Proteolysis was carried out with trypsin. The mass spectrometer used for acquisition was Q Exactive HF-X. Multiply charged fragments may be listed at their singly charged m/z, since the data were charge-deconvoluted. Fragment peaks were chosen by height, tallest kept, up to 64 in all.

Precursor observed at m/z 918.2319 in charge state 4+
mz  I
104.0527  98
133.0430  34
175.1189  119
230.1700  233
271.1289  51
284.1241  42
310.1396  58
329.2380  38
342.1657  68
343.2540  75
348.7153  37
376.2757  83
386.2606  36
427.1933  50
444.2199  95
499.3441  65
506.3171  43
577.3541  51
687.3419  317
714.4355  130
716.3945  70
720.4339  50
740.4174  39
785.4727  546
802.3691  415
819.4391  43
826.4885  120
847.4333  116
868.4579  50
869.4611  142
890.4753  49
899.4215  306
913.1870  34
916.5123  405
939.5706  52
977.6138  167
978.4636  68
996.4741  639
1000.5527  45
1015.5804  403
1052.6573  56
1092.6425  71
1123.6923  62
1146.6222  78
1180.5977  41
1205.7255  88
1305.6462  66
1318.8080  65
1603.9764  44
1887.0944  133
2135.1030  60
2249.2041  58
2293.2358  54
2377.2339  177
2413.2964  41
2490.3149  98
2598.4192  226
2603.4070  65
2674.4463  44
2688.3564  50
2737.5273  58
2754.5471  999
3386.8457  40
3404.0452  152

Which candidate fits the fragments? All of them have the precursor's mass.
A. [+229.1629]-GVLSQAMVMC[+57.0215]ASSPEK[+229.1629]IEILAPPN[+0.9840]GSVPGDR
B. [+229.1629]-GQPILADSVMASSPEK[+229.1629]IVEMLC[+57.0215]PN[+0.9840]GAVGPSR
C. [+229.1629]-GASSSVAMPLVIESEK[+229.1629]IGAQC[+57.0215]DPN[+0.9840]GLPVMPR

The answer is A. Number of matched b and y ions: 20 for A, 1 for B and 2 for C.

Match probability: 98%
Fragment assignments:
y10+	996.4741
b6+	785.4727
y8+	802.3691
b7+	916.5123
b8+	1015.5804
y7+	687.3419
y9+	899.4215
tag ion	230.1700
b18+	2377.2339
b5+	714.4355
internal PEK[+229.1629]IE	826.4885
y1+	175.1189
b19+	2490.3149
immonium M	104.0527
y4+	444.2199
b9+	1146.6222
y10-H2O+	978.4636
b3+	499.3441
b20+	2603.4070
b16+	2135.1030
internal PPN[+0.9840]	310.1396
y20+	2293.2358
internal PEK[+229.1629]IEI	939.5706
y4-NH3+	427.1933
b21+	2674.4463
y12+	1180.5977
b2+	386.2606
immonium C(cam)	133.0430